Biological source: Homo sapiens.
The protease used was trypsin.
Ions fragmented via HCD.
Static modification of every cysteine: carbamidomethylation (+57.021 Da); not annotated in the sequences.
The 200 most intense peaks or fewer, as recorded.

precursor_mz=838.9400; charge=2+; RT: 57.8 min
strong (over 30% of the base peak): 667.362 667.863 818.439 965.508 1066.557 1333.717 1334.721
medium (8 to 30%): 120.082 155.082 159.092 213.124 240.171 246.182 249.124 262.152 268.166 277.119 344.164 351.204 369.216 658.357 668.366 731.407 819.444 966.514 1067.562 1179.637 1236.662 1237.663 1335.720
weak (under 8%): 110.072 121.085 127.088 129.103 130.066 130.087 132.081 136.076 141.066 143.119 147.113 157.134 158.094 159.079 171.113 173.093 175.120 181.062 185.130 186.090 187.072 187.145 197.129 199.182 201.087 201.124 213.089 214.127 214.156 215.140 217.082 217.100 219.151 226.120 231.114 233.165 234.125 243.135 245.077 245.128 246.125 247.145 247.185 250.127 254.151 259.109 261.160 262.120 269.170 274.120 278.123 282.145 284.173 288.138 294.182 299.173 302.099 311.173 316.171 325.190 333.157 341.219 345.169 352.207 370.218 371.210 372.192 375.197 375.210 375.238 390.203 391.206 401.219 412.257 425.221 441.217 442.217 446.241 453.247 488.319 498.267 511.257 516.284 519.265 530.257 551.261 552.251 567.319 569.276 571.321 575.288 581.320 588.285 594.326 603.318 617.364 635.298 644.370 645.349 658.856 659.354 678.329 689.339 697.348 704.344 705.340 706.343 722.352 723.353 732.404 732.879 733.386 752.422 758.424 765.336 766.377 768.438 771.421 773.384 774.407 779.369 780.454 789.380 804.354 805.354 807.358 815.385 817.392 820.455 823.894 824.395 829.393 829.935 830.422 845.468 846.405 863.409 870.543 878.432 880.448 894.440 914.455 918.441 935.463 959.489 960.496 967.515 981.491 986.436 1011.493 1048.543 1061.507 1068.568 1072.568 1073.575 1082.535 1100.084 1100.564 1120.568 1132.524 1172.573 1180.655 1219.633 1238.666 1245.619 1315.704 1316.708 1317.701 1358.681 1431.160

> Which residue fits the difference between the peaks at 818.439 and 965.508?
A difference of 147.069 is observed; it matches phenylalanine (F), residue mass 147.068.

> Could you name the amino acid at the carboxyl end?
Arginine (R).

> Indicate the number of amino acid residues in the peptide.
Peptide length = 15 residues.

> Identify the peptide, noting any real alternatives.
(+42.01)-GLMPGLTFSNELISR (0.99)

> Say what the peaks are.
120.082 imm(F), 121.085 imm(F) isotope, 127.088 PG-CO internal, 143.119 GL-CO internal, 155.082 PG internal, 158.094 y1-NH3, 171.113 GL internal, 175.120 y1, 185.130 a2, 187.145 LT-CO internal, 197.129 LT-H2O internal, 201.124 IS internal, 213.124 b2, 214.127 b2 isotope, 215.140 LT internal, 231.114 TF-H2O internal, 243.135 EL internal, 245.128 y2-NH3, 249.124 TF internal, 250.127 TF internal isotope, 262.152 y2, 268.166 PGL internal, 269.170 PGL internal isotope, 316.171 a3, 344.164 b3, 345.169 b3 isotope, 369.216 PGLT internal, 370.218 PGLT internal isotope, 375.238 y3, 441.217 b4, 488.319 y4, 516.284 PGLTF internal, 581.320 y10-H2O^2+, 603.318 PGLTFS internal, 617.364 y5, 658.357 y12-H2O^2+, 658.856 y12-H2O^2+ isotope, 659.354 y12-H2O^2+ 2nd isotope, 667.362 y12^2+, 667.863 y12^2+ isotope, 668.366 y12^2+ 2nd isotope, 731.407 y6, 732.404 y6 isotope, 732.879 y13^2+, 733.386 y13^2+ isotope, 818.439 y7, 819.444 y7 isotope, 820.455 y7 2nd isotope, 829.935 p-H2O^2+, 830.422 p-NH3^2+, 965.508 y8, 966.514 y8 isotope, 967.515 y8 2nd isotope, 1048.543 y9-H2O, 1066.557 y9, 1067.562 y9 isotope, 1068.568 y9 2nd isotope, 1179.637 y10, 1219.633 y11-NH3, 1236.662 y11, 1237.663 y11 isotope, 1238.666 y11 2nd isotope, 1315.704 y12-H2O, 1316.708 y12-H2O isotope, 1317.701 y12-H2O 2nd isotope, 1333.717 y12, 1334.721 y12 isotope, 1335.720 y12 2nd isotope

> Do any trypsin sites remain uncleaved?
None present.

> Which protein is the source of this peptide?
Ribonucleoside-diphosphate reductase subunit M2 B (RRM2B, Q7LG56), residues 212 to 226; the same sequence is also encoded elsewhere (other genes: 1).

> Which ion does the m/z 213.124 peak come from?
mz=213.124; ion=b2; description=the first 2 residues (GL), charge 1+

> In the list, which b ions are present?
b2, b3 and b4.